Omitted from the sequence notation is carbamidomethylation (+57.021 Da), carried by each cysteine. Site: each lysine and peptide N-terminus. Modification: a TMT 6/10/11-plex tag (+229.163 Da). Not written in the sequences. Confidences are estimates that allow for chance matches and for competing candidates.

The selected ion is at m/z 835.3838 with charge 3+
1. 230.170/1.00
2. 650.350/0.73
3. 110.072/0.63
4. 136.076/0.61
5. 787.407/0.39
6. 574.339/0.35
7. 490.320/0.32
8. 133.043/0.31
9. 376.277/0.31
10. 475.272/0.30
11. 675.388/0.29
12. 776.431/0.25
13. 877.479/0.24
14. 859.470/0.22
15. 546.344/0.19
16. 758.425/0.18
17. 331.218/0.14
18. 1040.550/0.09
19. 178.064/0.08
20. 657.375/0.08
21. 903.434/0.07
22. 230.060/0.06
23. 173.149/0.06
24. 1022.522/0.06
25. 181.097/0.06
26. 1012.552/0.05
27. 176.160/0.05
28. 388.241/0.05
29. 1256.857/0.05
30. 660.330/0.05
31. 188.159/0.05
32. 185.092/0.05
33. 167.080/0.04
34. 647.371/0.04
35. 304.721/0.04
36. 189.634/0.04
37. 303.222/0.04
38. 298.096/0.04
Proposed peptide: TGSVTTTYCCNQDHCNK - 0.99
PTMs: only the fixed ones | Molecular formula: C95[13C]8H164N28[15N]2O36S3 | Calculated mass: 2503.1296 Da | Explained intensity: 89% | Cleavages seen: 12 of 16 | Protein: TGF-beta receptor type-1 (TGFBR1, P36897) | Position in protein: 92-108 | Taxon: Homo sapiens | Observed mass: 2503.130 Da
Fragment annotation: {"376.28": "y1", "490.32": "y2", "650.35": "y3", "787.41": "y4", "331.22": "b1", "388.24": "b2", "475.27": "b3", "574.34": "b4", "675.39": "b5", "776.43": "b6", "877.48": "b7", "1040.55": "b8", "657.38": "b5-H2O", "758.43": "b6-H2O", "859.47": "b7-H2O", "303.22": "a1", "546.34": "a4", "1012.55": "a8", "298.10": "HC internal", "110.07": "imm. H", "133.04": "imm. C(cam)", "136.08": "imm. Y", "230.17": "whole tag"}

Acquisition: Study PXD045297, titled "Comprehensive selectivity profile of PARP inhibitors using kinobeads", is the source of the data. The sample was taken from Homo sapiens. The sample: material: lysate mix of HEK293, K-562, HepG2 cells and placenta; method: kinobeads pull-down, TMT labelled. Digested with trypsin.